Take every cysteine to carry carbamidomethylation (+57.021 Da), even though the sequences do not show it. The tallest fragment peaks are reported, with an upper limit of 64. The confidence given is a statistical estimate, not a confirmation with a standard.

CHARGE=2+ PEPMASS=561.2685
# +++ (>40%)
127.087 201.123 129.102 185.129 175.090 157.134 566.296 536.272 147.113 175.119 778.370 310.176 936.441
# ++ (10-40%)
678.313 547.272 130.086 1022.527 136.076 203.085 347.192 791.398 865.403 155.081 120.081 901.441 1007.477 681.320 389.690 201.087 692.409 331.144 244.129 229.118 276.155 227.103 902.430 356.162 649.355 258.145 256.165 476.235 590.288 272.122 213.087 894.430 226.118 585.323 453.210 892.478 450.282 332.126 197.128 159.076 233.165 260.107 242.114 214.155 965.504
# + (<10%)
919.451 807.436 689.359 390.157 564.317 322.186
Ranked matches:
* AMQLMAEAEK - near certain, 99%
Chemical formula: C46H80N12O16S2; Calculated mass: 1120.5257 Da; Mass error: -2.9 ppm; Intensity explained: 30%; Backbone bonds with an ion: 8 of 9; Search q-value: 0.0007
Ion assignments:
y1: 147.113
y2: 276.155
y3: 347.192
y4: 476.235
y5: 547.272
y6: 678.313
y7: 791.398
y8: 919.451
b2: 203.085
b3: 331.144
y1-H2O: 129.102
y1-NH3: 130.086
y2-H2O: 258.145
y8-H2O: 901.441
y8-NH3: 902.430
a2: 175.090
internal-AEA: 272.122
internal-MAE: 332.126

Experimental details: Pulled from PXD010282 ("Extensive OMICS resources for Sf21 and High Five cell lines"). Organisms in this study: Spodoptera frugiperda and Trichoplusia ni. Sample conditions: strain: Sf21; material: cells; extract: tryptic peptides, high pH reversed-phase prefractionated; method: MaxQuant Andromeda peak list, HCD FTMS. Digestion: trypsin. Note that fragments of known charge are reported as if singly charged.